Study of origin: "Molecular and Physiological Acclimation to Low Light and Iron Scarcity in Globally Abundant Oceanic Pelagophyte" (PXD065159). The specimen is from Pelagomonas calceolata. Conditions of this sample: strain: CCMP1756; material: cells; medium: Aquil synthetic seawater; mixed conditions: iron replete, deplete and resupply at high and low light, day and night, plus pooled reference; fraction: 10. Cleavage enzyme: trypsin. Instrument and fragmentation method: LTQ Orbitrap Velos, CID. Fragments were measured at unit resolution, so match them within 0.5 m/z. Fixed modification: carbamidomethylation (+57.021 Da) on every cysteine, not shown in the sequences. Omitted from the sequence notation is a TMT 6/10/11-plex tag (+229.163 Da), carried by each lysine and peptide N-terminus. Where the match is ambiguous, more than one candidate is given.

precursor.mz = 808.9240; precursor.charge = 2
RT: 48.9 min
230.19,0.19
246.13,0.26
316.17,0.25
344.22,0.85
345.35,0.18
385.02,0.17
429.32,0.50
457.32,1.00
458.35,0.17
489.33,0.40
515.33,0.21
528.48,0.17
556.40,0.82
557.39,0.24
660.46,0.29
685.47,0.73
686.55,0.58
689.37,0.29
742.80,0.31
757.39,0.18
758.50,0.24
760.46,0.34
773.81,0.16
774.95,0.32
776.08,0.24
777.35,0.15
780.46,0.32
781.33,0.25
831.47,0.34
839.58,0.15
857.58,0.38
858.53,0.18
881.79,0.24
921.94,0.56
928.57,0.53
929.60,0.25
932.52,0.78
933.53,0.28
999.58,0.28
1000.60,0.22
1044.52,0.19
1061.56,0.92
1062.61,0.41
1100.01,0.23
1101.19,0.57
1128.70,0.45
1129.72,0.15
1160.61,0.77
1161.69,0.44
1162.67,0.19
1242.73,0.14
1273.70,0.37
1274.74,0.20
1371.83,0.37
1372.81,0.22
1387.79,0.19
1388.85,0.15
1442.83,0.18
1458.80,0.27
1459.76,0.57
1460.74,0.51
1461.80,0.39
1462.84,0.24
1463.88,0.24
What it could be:
1) NLVETAAAENEAR 0.99
PTMs: only the fixed ones | Error: -2.1 ppm | Matched intensity: 65% | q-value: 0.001 | Precursor neutral mass: 1615.833 Da
Annotated peaks: y2 = 246.13, y4 = 489.33, y6 = 689.37, y7 = 760.46, y8 = 831.47, y9 = 932.52, y10 = 1061.56, y11 = 1160.61, y12 = 1273.70, b1 = 344.22, b2 = 457.32, b3 = 556.40, b4 = 685.47, b6 = 857.58, b7 = 928.57, b8 = 999.58, b9 = 1128.70, b10 = 1242.73, b11 = 1371.83, b12 = 1442.83, y10-NH3 = 1044.52, b6-H2O = 839.58, a1 = 316.17, a2 = 429.32, a3 = 528.48, a5 = 758.50, b2 iso1 = 458.35, b3 iso1 = 557.39, b6 iso1 = 858.53, b7 iso1 = 929.60, y9 iso1 = 933.53, b8 iso1 = 1000.60, y10 iso1 = 1062.61, b9 iso1 = 1129.72, y11 iso1 = 1161.69, y12 iso1 = 1274.74, b11 iso1 = 1372.81